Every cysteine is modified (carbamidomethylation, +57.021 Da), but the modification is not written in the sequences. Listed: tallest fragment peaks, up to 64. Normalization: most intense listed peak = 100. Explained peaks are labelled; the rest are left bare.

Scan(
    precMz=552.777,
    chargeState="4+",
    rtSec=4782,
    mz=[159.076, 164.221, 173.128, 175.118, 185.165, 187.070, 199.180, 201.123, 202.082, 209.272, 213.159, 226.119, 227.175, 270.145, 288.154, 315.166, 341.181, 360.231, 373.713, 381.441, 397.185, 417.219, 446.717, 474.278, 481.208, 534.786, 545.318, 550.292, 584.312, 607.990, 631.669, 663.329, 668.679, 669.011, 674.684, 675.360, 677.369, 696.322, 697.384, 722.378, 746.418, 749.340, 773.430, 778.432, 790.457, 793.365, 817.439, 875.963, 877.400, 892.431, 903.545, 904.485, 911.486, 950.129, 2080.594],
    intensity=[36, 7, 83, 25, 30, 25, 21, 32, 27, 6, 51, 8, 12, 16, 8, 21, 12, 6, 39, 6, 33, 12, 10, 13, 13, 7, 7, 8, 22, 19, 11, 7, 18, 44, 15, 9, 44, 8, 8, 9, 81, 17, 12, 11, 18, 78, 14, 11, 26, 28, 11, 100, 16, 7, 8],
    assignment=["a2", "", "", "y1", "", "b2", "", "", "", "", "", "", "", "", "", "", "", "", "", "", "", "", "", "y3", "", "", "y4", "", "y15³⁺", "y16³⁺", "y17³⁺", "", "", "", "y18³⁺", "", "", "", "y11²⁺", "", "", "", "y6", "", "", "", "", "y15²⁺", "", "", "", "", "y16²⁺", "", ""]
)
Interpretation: GEEAAGGDKLIHEQDLAWLR (prob. 0.90)
Mods: none
Molecular formula: C96H150N28O32
Calculated mass: 2207.0971 Da
Bond coverage: 9 of 19
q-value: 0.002
Protein match: 2'-deoxynucleoside 5'-phosphate N-hydrolase 1 (Dnph1, G3HYT5)
Protein positions: 55-74
Residues whose order the peaks leave open: G1-E2, G6-K9, L10-Q14, D15-L16, W18-L19

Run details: The origin of the sample is Cricetulus griseus. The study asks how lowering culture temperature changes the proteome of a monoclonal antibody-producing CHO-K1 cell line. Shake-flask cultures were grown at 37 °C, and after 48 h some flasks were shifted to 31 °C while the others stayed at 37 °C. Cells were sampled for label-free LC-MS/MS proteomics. Digestion protease: trypsin. Spectra from Orbitrap Eclipse, fragmentation method HCD.